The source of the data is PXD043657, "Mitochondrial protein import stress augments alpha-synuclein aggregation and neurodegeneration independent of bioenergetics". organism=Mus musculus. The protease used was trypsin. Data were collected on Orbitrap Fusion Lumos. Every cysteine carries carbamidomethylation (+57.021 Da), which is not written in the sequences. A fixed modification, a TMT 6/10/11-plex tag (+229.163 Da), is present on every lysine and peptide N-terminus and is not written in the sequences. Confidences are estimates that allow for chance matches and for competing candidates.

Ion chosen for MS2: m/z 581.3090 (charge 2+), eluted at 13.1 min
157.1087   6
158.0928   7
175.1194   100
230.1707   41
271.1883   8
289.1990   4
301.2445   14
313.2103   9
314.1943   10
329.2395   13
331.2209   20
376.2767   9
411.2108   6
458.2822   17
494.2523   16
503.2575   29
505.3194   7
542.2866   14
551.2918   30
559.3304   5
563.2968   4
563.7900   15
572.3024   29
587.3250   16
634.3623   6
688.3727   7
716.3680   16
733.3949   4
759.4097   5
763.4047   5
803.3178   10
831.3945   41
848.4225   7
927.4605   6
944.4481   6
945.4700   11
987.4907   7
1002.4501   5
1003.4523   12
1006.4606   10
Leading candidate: VEEEDRR, probability 99%
Precursor mass error: +3.9 ppm; Intensity explained: 64%; Cleavages seen: 6 of 6; Measured neutral mass: 1160.603 Da; Order not fixed by the main ion series: none
What each peak is: 157.1087 [y1-H2O] | 158.0928 [y1-NH3] | 175.1194 [y1] | 230.1707 [intact tag] | 301.2445 [a1] | 313.2103 [y2-H2O] | 314.1943 [y2-NH3] | 329.2395 [b1] | 331.2209 [y2] | 458.2822 [b2] | 494.2523 [b6++] | 559.3304 [a3] | 572.3024 [p-H2O++] | 587.3250 [b3] | 688.3727 [a4] | 716.3680 [b4] | 831.3945 [b5] | 987.4907 [b6]